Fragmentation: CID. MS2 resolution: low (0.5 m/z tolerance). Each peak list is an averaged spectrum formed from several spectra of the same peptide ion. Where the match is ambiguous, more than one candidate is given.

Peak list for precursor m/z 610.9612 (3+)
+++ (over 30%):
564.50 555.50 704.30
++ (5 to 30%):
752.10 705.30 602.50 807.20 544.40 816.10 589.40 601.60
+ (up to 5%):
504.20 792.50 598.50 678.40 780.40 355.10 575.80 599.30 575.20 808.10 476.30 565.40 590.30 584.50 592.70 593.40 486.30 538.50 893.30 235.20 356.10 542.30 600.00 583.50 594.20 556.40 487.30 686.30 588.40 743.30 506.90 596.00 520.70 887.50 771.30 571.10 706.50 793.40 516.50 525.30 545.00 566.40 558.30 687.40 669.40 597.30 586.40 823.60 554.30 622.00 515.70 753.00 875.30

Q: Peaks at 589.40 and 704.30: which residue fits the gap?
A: Gap: 114.90 | Match: aspartate (D) | Residue mass: 115.03

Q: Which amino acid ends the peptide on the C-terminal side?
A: Arginine [R].

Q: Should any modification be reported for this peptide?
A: Yes: oxidation on M4.

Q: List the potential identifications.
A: SLQM[+15.9949]IDPHTPEYIDR
Estimated probability: 99%
Lower-ranked matches: n/a

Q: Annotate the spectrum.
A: b4 at 476.30 | y9-H2O(2+) at 555.50 | y9(2+) at 564.50 | b5 at 589.40 | b5 13C at 590.30 | b6 at 704.30 | b6 13C at 705.30 | y12(2+) at 752.10 | y6 at 792.50 | y6 13C at 793.40 | y13(2+) at 816.10

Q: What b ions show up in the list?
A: b4, b5 and b6.

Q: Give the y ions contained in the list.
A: y6, y9, y12 and y13.

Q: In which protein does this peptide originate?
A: Eukaryotic translation initiation factor 3 subunit C (nip1, O14164), residues 465 to 479.

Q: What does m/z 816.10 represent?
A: Peak at m/z 816.10, assigned y13(2+): the last 13 residues (QMIDPHTPEYIDR), charge 2+.